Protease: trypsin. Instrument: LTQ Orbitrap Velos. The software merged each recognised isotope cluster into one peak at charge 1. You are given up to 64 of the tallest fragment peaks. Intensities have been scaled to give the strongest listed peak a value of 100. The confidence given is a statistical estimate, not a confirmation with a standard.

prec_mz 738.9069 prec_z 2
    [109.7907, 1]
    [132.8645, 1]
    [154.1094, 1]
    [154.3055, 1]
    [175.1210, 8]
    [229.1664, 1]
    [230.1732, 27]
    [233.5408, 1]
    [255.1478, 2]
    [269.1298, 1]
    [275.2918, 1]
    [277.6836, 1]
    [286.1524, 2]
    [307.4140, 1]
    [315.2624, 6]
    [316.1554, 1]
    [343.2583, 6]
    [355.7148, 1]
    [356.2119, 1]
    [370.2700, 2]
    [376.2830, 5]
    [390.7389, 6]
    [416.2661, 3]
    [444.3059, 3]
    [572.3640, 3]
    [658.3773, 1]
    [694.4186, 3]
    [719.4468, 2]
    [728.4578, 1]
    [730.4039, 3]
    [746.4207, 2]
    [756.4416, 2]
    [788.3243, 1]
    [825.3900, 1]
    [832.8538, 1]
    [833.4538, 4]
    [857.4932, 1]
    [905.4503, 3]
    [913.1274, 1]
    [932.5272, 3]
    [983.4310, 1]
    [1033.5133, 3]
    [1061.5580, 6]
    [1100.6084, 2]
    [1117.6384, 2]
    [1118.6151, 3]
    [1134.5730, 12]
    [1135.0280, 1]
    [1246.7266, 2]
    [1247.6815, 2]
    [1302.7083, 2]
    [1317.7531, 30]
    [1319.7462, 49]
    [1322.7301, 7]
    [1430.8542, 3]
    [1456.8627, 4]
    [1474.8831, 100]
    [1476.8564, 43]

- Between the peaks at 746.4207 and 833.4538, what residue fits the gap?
  The difference is 87.0331, which corresponds to serine (S), residue mass 87.0320.

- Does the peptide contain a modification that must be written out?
  Yep: a TMT 6/10/11-plex tag on the N-terminus and propionamide on C4.

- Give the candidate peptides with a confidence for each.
  [+229.1629]-ITQC[+71.0371]SVEIQR
Confidence in the match: 99%

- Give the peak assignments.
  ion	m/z
y1+	175.1210
whole tag	230.1732
y2-NH3+	286.1524
a1+	315.2624
b1+	343.2583
y3+	416.2661
b2+	444.3059
b3+	572.3640
p-NH3++	730.4039
b4+	746.4207
b5+	833.4538
y7+	905.4503
b6+	932.5272
y8+	1033.5133
b7+	1061.5580
y9+	1134.5730
b9+	1302.7083

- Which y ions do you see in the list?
  y1, y3, y7, y8 and y9.

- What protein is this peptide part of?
  Syntaxin-7 (Stx7, O70439), residues 25 to 34.

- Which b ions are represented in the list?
  b1, b2, b3, b4, b5, b6, b7 and b9.

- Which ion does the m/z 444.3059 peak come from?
  m/z 444.3059 is assigned as b2+, that is, the first 2 residues (IT), charge 1+.